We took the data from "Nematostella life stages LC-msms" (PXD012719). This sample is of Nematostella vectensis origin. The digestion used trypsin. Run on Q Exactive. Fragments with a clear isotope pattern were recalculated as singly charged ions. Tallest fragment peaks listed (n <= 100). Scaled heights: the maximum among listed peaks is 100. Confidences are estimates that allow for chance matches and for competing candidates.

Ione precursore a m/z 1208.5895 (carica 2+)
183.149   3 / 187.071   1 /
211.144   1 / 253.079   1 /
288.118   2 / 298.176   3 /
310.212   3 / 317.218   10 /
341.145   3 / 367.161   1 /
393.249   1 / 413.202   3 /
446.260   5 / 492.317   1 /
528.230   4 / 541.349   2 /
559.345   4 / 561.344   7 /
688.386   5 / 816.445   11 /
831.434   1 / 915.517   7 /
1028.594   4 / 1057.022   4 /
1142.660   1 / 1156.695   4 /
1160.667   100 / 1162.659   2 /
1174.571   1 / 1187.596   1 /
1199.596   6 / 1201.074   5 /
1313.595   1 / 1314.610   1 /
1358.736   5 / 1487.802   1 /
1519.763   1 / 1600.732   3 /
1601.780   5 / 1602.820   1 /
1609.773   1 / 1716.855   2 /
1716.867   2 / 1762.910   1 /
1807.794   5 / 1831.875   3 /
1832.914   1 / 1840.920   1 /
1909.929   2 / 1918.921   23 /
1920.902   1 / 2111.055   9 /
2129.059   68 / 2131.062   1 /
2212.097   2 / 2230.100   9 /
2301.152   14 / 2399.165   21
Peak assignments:
- 317.218: y(3) +GLK
- 446.260: y(4) +E
- 559.345: y(5) +L
- 688.386: y(6) +E
- 816.445: y(7) +Q
- 915.517: y(8) +V
- 1028.594: y(9) +L
- 1156.695: y(10) +K
- 1358.736: y(12) +SD
- 1487.802: y(13) +E
- 1716.867: y(15) +DN
- 1831.875: y(16) +D
- 1918.921: y(17) +S
- 2129.059: y(19) +PI
- 2230.100: y(20) +T
- 2301.152: y(21) +A
- 187.071: b(2) +DA
- 288.118: b(3) +T
- 1600.732: b(15)
- 2111.055: y(19)-H2O
- 2212.097: y(20)-H2O
- 367.161: b(4)-H2O
- 1199.596: p-H2O^2+
- 183.149: int(PI-CO)
- 211.144: int(PI)
- 298.176: int(PIS)
- 413.202: int(PISD)
- 528.230: int(PISDD)
ID: DATPISDDNESDKLVQELEGLK (confidence 0.99)
Elemental formula: C101H166N26O42 | Calculated mass: 2415.1653 Da | Mass error: -0.4 ppm | Backbone bonds with an ion: 16 of 21 | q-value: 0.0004 | From protein: RanBD1 domain-containing protein (NEMVEDRAFT_v1g185023, A7S303) | Species: Nematostella vectensis | Precursor neutral mass: 2415.164 Da | Stretches of unproven order: P4-I5, D8-N9, S11-D12, G20-K22